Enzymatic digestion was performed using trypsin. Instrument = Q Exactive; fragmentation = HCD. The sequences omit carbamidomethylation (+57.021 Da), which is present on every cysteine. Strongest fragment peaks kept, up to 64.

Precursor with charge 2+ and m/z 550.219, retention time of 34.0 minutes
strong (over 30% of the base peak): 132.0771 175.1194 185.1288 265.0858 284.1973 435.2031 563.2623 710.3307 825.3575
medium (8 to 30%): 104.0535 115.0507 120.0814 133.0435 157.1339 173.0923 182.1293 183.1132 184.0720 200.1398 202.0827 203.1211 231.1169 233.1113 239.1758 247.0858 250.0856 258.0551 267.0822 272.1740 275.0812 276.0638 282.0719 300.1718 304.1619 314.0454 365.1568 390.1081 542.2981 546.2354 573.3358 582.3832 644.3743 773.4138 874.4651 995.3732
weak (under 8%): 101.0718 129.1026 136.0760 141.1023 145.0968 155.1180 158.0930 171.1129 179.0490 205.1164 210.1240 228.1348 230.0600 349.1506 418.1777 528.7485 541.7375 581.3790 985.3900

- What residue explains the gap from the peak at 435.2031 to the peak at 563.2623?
  Subtraction gives 128.0592, which matches the residue mass of glutamine (Q) (128.0586).

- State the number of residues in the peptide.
  8 residues long.

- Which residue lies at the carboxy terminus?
  Arginine [R].

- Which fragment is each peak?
  - y6, 825.3575
- y5, 710.3307
- y3, 435.2031
- y1, 175.1194
- y4, 563.2623
- b2, 275.0812
- Imm-F, 120.0814
- Imm-M, 104.0535
- y2, 304.1619
- Imm-C(cam), 133.0435
- y4-17, 546.2354
- b3, 390.1081
- b2-17, 258.0551
- a2, 247.0858
- y7, 985.3900
- y1-17, 158.0930
- Imm-Q, 101.0718
- y3-17, 418.1777

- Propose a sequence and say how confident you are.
  NCDFQMER
Certainty: 0.99
Other contenders: none found

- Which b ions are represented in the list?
  b2 and b3.

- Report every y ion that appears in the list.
  y1, y2, y3, y4, y5, y6 and y7.

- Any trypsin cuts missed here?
  Zero missed sites.

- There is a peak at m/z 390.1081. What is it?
  The signal at m/z 390.1081 is annotated b3: the first 3 residues (NCD), charge 1+.